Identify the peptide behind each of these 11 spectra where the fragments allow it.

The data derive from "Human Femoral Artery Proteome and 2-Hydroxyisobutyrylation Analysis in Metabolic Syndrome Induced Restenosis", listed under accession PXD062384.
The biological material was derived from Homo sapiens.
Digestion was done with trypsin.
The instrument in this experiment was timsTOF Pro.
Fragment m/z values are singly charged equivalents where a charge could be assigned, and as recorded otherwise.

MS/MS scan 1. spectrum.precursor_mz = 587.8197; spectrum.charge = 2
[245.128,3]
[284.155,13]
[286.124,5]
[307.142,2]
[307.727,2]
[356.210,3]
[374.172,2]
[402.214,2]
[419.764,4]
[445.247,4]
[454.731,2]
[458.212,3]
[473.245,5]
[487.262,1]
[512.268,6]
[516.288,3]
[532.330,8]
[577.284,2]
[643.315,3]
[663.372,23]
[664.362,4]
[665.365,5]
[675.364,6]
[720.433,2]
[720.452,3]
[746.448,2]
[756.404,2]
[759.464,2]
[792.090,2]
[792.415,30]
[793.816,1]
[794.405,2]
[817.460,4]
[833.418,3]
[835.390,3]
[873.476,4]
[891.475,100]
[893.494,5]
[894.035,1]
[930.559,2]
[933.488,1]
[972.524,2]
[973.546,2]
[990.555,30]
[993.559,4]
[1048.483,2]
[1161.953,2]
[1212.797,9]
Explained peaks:
mz,ion
284.155,b(3)
402.214,y(3)-17
473.245,int. VEML
487.262,y(8)-17^2
512.268,b(5)
532.330,y(4)
643.315,b(6)
663.372,y(5)
756.404,b(7)
792.415,y(6)
873.476,y(7)-18
891.475,y(7)
972.524,y(8)-18
990.555,y(8)
Best hit: [Delta:H(2)C(2)]-SAVVEMLIMR
Probability correct: 85%
Competing matches: other, probability 15%
PTMs: an acetaldehyde adduct on the N-terminus
Protein's organism: Homo sapiens
Observed mass: 1173.625 Da

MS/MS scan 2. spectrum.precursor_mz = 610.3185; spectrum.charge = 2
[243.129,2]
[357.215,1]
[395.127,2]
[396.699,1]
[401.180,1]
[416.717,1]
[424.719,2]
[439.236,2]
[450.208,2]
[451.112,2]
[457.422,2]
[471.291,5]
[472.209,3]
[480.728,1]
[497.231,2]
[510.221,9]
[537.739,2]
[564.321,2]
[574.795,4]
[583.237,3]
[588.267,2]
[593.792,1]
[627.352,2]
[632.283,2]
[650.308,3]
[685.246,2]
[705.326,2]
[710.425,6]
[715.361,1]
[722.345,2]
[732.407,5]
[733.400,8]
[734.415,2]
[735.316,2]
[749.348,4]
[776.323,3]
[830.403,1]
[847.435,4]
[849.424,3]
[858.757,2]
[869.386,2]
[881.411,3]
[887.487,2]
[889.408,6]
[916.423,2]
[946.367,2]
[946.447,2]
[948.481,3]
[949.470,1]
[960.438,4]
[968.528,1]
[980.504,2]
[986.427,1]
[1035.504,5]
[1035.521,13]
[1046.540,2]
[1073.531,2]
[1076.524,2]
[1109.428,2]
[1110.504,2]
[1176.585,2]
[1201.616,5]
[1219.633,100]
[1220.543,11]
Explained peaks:
mz,ion
357.215,y(3)-17
471.291,y(4)
510.221,b(5)
574.795,y(11)^2
710.425,y(7)
749.348,b(8)
830.403,y(8)-17
847.435,y(8)
948.481,y(9)
960.438,b(10)
1035.504,y(10)
1073.531,b(11)
1219.633,parent
Best hit: ALSTDPAAPNLK, carrying a sodium ion in place of a proton (+21.982 Da) at an undetermined site
Probability correct: 90%
Protein's organism: Homo sapiens
Observed mass: 1218.622 Da

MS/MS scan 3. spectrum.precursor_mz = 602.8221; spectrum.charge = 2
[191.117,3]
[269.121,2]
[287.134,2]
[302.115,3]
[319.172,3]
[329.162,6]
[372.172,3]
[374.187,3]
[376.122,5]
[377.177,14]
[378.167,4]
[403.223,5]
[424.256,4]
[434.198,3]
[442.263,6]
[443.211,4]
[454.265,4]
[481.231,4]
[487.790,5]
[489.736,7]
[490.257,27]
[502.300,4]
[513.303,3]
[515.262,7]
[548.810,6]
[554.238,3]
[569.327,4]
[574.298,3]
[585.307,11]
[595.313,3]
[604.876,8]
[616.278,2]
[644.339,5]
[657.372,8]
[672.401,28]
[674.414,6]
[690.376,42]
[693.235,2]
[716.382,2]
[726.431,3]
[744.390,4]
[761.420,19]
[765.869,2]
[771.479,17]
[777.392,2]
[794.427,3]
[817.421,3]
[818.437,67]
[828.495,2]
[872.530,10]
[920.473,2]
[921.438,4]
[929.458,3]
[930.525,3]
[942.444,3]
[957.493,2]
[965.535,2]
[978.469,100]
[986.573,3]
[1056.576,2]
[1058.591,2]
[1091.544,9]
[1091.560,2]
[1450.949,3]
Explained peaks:
mz,ion
377.177,y(3)
481.231,y(9)-17^2
489.736,y(9)^2
490.257,y(4)
515.262,b(5)
690.376,y(6)
744.390,y(7)-17
761.420,y(7)
818.437,y(8)
978.469,y(9)
1091.544,y(10)
Best hit: LLC[Carbamidomethyl]GASLISDR
Probability correct: 99%
PTMs: carbamidomethylation on C3
Observed mass: 1203.630 Da

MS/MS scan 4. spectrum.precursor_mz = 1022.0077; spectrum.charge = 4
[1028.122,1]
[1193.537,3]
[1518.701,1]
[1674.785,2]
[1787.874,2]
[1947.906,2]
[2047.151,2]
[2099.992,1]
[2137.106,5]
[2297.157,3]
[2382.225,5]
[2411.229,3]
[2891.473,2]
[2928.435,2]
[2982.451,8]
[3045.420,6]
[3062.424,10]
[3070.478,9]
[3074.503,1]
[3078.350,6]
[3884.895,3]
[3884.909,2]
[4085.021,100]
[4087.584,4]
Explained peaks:
mz,ion
1193.537,b(12)
1518.701,b(15)
1674.785,b(17)
1787.874,b(18)
1947.906,b(19)
2137.106,y(18)
2297.157,y(19)
2891.473,y(25)
3045.420,b(29)
3884.895,y(35)
Best hit: KAPDAGGC[Carbamidomethyl]LHADPDLGVLC[Carbamidomethyl]PTGC[Carbamidomethyl]QLQEALLQQERPIR with an M+1 precursor
Probability correct: 50%
Competing matches: other, probability 50%
Observed mass: 4084.002 Da (M+1 peak)

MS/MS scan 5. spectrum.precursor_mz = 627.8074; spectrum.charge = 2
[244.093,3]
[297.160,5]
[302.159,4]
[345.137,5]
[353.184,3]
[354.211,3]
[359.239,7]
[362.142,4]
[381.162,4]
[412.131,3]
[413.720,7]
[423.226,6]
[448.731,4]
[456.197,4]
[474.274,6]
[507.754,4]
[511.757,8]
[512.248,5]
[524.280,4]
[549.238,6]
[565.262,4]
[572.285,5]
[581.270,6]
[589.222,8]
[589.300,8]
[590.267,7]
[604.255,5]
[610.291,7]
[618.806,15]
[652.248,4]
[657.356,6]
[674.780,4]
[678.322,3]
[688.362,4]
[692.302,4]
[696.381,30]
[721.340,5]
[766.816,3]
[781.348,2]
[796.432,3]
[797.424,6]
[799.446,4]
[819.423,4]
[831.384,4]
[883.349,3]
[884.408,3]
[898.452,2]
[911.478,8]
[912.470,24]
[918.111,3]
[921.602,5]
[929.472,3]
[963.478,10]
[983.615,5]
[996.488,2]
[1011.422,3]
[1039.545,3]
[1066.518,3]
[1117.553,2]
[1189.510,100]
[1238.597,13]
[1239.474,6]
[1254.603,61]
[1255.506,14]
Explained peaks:
mz,ion
244.093,b(2)
359.239,y(3)
474.274,y(4)
549.238,b(5)-18
589.300,y(5)
618.806,parent-18^2
688.362,y(6)
781.348,b(7)
912.470,y(8)
1254.603,parent
Best hit: ENVSHVN[Deamidated]DLAR
Probability correct: 65%
Competing matches: other, probability 35%
Observed mass: 1253.600 Da

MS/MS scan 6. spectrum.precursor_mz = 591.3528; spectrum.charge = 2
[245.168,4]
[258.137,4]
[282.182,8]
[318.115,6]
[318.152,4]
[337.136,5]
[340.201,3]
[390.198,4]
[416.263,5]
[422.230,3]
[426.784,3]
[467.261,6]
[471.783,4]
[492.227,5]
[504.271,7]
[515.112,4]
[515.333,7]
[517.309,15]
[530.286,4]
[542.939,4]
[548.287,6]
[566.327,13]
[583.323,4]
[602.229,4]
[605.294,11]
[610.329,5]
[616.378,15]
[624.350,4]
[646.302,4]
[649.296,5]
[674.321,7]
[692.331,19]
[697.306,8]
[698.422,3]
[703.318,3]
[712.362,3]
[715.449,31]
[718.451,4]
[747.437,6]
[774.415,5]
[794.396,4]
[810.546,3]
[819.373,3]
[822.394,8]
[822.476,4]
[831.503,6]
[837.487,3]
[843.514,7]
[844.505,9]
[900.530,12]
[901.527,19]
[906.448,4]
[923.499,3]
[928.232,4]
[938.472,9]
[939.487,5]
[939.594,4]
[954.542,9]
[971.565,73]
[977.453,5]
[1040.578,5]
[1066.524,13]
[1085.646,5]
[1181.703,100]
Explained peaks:
mz,ion
282.182,b(3)
416.263,y(4)
467.261,b(5)
517.309,y(5)
566.327,b(6)
616.378,y(6)
698.422,y(7)-17
715.449,y(7)
837.487,b(9)
843.514,y(8)
900.530,y(9)
954.542,y(10)-17
971.565,y(10)
1181.703,parent
Best hit: PIAGQVVTALGR
Probability correct: 99%
PTMs: none
Protein's organism: Homo sapiens
Observed mass: 1180.691 Da

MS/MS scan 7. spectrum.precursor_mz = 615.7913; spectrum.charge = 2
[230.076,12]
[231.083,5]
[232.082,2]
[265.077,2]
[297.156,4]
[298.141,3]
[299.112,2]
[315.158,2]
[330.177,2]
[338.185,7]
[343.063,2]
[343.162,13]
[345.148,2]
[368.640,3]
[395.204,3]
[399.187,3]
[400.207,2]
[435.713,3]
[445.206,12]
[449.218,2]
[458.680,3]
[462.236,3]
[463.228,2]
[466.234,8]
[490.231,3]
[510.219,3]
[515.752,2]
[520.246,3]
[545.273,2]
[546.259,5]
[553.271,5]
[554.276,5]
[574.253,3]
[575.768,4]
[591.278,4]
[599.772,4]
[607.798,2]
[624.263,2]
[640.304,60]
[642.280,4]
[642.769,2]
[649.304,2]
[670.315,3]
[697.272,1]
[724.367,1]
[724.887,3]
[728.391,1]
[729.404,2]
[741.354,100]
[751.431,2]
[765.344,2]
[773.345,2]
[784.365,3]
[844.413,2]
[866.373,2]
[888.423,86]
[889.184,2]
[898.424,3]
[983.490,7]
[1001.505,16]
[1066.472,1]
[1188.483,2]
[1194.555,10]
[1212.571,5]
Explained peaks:
mz,ion
230.076,b(2)
338.185,y(2)
343.162,b(3)
395.204,y(3)
435.713,y(8)-18^2
449.218,y(4)-17
462.236,a(4)
490.231,b(4)
553.271,y(5)
574.253,b(5)-17
591.278,b(5)
640.304,y(6)
741.354,y(7)
765.344,b(7)
888.423,y(8)
983.490,y(9)-18
1001.505,y(9)
Best hit: NN[Deamidated]LFTSSAGYR
Probability correct: 70%
Competing matches: N[Deamidated]NLFTSSAGYR, probability 30%
The peaks do not settle the modification site.
Protein's organism: Homo sapiens
Observed mass: 1229.568 Da

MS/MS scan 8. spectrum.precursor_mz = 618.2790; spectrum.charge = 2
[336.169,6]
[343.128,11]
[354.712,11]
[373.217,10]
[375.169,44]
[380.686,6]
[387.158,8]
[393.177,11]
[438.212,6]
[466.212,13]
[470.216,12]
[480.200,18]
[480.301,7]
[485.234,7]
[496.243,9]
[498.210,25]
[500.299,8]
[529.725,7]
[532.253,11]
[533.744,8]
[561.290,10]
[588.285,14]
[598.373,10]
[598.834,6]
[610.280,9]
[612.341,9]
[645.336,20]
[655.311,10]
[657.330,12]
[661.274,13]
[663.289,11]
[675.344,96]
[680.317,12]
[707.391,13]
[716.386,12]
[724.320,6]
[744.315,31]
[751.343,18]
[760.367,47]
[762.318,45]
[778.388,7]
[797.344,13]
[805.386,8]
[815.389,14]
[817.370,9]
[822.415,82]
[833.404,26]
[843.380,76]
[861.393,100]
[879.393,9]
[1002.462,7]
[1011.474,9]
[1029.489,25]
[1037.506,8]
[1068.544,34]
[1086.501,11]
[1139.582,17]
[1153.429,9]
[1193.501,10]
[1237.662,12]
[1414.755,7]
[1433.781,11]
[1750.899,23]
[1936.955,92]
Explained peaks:
mz,ion
375.169,y(4)
438.212,y(8)^2
470.216,a(4)
480.200,b(4)-18
498.210,b(4)
661.274,b(5)
744.315,b(6)-18
762.318,b(6)
843.380,b(7)-18
861.393,b(7)
1011.474,b(9)-18
1029.489,b(9)
1086.501,b(10)
Best hit: SWSHYTVPAGM
Probability correct: 99%
PTMs: none
Protein's organism: Homo sapiens
Observed mass: 1234.543 Da

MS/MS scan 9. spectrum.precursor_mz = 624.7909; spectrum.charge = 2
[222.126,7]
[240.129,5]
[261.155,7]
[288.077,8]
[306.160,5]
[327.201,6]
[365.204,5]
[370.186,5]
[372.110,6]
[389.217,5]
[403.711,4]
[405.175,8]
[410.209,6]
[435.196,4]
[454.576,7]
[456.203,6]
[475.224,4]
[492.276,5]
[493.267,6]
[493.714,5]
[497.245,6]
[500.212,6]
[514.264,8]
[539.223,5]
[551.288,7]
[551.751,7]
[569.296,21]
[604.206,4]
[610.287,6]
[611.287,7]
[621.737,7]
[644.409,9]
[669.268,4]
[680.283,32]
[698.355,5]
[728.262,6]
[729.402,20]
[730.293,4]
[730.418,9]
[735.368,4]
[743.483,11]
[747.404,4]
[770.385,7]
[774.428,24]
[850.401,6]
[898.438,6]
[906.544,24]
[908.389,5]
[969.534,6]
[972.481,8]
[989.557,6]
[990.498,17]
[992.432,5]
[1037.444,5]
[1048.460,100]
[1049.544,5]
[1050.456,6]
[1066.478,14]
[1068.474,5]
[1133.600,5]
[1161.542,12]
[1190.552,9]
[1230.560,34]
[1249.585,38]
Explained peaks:
mz,ion
306.160,y(2)
435.196,y(3)
456.203,b(5)
551.288,b(6)-18
569.296,b(6)
680.283,y(5)
908.389,y(7)
1048.460,y(9)
1161.542,y(10)
Best hit: SLGT[Dehydrated]DLMNEMR
Probability correct: 60%
Competing matches: S[Dehydrated]LGTDLMNEMR, probability 15%; SLGTD[Dehydrated]LMNEMR, probability 5%; other, probability 20%
The peaks do not settle the modification site.
Protein's organism: Homo sapiens
Observed mass: 1247.567 Da

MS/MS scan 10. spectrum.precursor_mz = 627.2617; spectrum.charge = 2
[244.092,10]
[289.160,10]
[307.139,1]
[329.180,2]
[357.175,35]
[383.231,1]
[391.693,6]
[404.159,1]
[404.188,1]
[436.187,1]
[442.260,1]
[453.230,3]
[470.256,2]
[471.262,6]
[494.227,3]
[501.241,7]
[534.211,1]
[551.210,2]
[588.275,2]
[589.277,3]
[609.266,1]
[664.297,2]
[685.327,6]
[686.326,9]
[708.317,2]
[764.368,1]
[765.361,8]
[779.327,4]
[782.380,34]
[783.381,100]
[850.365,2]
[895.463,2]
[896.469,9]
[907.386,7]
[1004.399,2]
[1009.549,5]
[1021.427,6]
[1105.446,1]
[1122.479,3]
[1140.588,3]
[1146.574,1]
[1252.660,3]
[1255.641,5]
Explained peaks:
mz,ion
307.139,y(2)
404.159,b(4)
436.187,y(3)
551.210,y(4)
664.297,y(5)
779.327,y(6)
850.365,y(7)
907.386,y(8)
1004.399,y(9)-17
1021.427,y(9)
1105.446,y(10)-17
1122.479,y(10)
Best hit: MTNGADIDEC[Carbamidomethyl]K
Probability correct: 90%
PTMs: carbamidomethylation on C10
Protein's organism: Homo sapiens
Observed mass: 1252.509 Da

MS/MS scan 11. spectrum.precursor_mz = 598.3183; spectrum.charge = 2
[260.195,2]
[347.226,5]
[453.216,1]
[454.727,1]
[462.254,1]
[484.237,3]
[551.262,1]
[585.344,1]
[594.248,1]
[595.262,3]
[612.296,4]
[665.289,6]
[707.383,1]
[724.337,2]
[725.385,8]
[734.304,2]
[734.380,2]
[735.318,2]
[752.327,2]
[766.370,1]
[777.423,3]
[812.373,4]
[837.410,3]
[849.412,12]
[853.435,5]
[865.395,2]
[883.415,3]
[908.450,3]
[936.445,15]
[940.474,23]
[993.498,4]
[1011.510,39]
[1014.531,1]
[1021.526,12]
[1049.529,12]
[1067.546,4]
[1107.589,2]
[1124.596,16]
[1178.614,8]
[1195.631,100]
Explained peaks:
mz,ion
260.195,y(2)
347.226,y(3)
484.237,y(4)
595.262,y(5)-17
612.296,y(5)
707.383,y(6)-18
725.385,y(6)
849.412,b(8)
853.435,y(7)
908.450,a(9)
936.445,b(9)
940.474,y(8)
993.498,y(9)-18
1011.510,y(9)
1021.526,a(10)
1049.529,b(10)
1124.596,y(10)
1195.631,parent
Best hit: ALASQLQDSLK plus a sodium ion in place of a proton (+21.982 Da), site not determined
Probability correct: 90%
Protein's organism: Homo sapiens
Observed mass: 1194.622 Da